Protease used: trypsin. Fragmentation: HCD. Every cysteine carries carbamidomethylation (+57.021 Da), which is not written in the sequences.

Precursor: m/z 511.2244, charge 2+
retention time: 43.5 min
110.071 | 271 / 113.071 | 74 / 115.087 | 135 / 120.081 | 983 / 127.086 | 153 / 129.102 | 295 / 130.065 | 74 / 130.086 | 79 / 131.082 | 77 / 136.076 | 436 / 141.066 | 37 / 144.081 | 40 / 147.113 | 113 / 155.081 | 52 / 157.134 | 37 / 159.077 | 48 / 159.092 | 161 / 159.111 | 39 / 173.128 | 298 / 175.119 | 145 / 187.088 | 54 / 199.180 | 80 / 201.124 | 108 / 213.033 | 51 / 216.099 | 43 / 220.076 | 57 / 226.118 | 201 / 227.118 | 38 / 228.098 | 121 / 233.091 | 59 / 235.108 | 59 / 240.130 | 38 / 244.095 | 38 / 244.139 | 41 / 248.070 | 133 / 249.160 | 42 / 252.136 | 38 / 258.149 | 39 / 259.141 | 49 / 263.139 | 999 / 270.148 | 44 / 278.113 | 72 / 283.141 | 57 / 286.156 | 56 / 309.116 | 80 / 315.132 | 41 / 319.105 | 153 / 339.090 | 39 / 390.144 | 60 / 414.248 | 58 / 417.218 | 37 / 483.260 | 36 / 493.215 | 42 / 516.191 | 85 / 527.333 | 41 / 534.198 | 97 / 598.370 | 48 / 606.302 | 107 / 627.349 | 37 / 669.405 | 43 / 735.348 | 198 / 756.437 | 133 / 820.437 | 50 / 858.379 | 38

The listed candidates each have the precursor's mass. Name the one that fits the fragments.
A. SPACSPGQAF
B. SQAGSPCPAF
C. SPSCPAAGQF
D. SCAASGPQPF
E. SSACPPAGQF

Candidate D.

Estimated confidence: high
Fragment ions:
ion	m/z
y2	263.139
b2	248.070
b3	319.105
b4	390.144
b6	534.198
b6-H2O	516.191
a2	220.076
internal ASG	216.099
internal GPQ	283.141
immonium F	120.081